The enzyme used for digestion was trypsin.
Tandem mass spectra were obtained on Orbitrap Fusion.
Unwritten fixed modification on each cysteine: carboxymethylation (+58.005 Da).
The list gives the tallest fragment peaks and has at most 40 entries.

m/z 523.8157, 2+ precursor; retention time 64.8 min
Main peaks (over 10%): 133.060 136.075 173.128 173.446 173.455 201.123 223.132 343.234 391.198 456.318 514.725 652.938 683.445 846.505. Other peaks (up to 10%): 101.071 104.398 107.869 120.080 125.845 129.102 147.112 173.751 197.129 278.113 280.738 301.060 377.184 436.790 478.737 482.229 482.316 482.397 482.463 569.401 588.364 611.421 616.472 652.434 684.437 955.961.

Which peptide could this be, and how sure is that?
TVYNLLPVK, 99%

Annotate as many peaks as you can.
147.112  y1
343.234  y3
456.318  y4
569.401  y5
683.445  y6
846.505  y7
201.123  b2
129.102  y1-H2O
173.128  a2
197.129  internal PV
278.113  internal YN
377.184  internal VYN
391.198  internal YNL
136.075  Y immonium

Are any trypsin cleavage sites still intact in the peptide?
No, none.

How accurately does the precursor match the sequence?
We calculate m/z 523.8159, so the error is -0.3 ppm.

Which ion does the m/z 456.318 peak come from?
Peak m/z 456.318 -> y4: the last 4 residues (LPVK), charge 1+.